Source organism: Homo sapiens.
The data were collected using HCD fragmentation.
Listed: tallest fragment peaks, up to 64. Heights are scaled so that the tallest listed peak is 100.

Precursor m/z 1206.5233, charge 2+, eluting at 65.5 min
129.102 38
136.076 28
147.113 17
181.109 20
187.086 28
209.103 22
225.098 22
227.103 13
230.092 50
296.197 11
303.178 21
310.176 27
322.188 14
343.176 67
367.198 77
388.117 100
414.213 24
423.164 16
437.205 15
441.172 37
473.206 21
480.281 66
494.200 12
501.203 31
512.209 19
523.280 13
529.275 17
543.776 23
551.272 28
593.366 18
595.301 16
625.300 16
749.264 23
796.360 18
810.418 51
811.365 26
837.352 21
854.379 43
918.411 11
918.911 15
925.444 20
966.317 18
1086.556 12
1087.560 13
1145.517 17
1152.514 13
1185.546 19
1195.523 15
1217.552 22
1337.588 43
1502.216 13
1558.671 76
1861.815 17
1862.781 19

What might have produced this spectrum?
(carb)-WLAHSTDPEDYEDGC(cam)ILGYK - firm, 99%

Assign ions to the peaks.
147.11 [y1] | 310.18 [y2] | 367.20 [y3] | 480.28 [y4] | 593.37 [y5] | 810.42 [y7] | 925.44 [y8] | 1217.55 [y10] | 1558.67 [y13] | 837.35 [y14²⁺] | 230.09 [b1] | 343.18 [b2] | 414.21 [b3] | 551.27 [b4] | 854.38 [b7] | 129.10 [y1-H2O] | 523.28 [a4] | 181.11 [int. AH-CO] | 209.10 [int. AH] | 225.10 [int. HS] | 227.10 [int. PE] | 322.19 [int. LAH] | 441.17 [int. HSTD] | 749.26 [int. PEDYED] | 136.08 [imm Y]

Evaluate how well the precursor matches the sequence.
The computed m/z is 1206.5261; the error is therefore -2.3 ppm.

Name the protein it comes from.
Sortilin (SORT1, Q99523), residues 620 to 639.

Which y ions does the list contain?
y1, y2, y3, y4, y5, y7, y8, y10, y13 and y14.